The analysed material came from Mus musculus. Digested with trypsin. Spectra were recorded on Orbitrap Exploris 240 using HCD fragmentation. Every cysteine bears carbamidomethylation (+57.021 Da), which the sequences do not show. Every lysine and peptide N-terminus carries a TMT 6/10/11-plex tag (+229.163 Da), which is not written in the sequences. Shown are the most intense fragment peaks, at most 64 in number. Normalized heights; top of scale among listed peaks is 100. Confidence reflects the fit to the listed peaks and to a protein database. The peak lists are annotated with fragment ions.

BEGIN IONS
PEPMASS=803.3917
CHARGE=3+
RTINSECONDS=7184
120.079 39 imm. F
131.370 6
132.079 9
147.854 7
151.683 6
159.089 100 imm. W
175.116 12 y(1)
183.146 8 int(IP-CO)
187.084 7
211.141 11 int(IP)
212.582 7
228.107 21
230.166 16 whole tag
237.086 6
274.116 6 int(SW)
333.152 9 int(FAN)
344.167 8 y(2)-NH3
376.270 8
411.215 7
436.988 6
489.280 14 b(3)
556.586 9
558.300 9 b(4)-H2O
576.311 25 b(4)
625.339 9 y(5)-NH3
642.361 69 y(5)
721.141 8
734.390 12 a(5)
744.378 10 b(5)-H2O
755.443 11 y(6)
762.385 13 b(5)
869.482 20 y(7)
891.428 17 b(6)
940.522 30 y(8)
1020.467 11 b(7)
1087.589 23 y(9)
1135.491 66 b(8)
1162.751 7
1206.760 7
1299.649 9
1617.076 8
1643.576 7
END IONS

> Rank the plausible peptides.
TASSWEEDWFANIPLAWR (confident)

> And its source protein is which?
Carbohydrate sulfotransferase 12 (Chst12, Q99LL3), residues 377 to 394.